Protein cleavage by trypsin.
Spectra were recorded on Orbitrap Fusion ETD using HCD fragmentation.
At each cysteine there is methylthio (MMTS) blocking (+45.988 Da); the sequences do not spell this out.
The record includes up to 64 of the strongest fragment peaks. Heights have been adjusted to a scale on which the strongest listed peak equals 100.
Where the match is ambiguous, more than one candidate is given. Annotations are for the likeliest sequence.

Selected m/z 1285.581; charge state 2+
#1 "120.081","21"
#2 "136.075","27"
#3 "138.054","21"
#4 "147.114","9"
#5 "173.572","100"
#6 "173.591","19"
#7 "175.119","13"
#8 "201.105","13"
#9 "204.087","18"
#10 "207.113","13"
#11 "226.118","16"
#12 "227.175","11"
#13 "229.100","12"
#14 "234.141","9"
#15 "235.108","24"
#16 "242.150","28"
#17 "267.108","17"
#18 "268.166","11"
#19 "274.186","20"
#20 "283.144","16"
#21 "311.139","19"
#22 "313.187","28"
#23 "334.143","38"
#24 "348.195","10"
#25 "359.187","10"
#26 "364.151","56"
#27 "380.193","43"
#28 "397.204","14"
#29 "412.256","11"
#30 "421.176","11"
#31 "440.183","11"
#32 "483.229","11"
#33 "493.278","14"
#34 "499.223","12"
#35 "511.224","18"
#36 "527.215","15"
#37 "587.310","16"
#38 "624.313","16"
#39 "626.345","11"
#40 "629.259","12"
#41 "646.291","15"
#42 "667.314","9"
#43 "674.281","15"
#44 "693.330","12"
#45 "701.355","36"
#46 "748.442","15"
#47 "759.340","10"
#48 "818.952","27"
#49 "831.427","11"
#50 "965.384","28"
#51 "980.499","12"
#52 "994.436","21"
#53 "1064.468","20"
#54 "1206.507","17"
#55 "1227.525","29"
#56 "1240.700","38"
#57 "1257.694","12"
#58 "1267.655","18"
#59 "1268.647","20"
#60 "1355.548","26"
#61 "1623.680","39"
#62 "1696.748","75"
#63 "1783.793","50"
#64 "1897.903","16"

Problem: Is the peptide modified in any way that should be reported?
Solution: No, none to report.

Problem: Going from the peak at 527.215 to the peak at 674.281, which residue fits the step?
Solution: Observed 147.066, residue mass 147.068, matched to phenylalanine (F).

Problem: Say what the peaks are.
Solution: y1 at 175.119 | y2 at 274.186 | y5 at 587.310 | y6 at 701.355 | y8 at 965.384 | y9 at 1064.468 | y10 at 1227.525 | y11 at 1355.548 | y14 at 1696.748 | y15 at 1783.793 | b2 at 235.108 | b3 at 364.151 | b4 at 527.215 | b5 at 674.281 | a2 at 207.113 | a4 at 499.223 | a5 at 646.291 | int. FIS at 348.195 | int. EYF at 440.183 | immonium F at 120.081 | immonium Y at 136.075

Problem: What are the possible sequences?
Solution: YAEYFISPMLQYVCDNSPEVR
Estimated probability: 90%
Next best: nothing close

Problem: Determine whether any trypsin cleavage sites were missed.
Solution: The peptide contains none.

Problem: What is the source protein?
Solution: Importin-5 (Ipo5, Q8BKC5), residues 902 to 922.

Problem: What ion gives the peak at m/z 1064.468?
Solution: The peak at m/z 1064.468 is the ion y9, which here means the last 9 residues (VCDNSPEVR), charge 1+.

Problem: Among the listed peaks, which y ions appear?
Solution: y1, y2, y5, y6, y8, y9, y10, y11, y14 and y15.